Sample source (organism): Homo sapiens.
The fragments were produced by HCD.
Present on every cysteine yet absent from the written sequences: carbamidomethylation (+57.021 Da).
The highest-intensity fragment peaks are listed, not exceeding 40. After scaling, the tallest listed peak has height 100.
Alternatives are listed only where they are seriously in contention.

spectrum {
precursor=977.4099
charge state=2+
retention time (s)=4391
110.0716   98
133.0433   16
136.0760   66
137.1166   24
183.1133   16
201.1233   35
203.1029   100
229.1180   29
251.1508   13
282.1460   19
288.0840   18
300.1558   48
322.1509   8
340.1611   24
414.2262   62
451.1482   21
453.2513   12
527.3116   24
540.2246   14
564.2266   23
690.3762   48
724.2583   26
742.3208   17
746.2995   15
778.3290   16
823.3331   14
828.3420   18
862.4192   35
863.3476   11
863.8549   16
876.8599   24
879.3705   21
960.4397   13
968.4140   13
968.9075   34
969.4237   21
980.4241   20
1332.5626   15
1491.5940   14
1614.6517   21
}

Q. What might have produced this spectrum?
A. EVAYCSTYTHCEIHPS
Conf.: almost certain, 99%

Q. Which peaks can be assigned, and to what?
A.
immonium H: 110.0716
immonium C(cam): 133.0433
immonium Y: 136.0760
a2: 201.1233
y2: 203.1029
b2: 229.1180
int. IH: 251.1508
b3-H2O: 282.1460
b3: 300.1558
y3-H2O: 322.1509
y3: 340.1611
y4: 453.2513
int. HCEI: 540.2246
y6: 742.3208
y12++: 746.2995
y14++: 863.3476
y14++ isotope: 863.8549
y7: 879.3705
precursor-H2O++: 968.4140
precursor-NH3++: 968.9075
y8: 980.4241
y12: 1491.5940
b13: 1614.6517

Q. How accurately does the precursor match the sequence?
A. The calculated m/z equals 977.4089; accordingly, the error equals +1.0 ppm.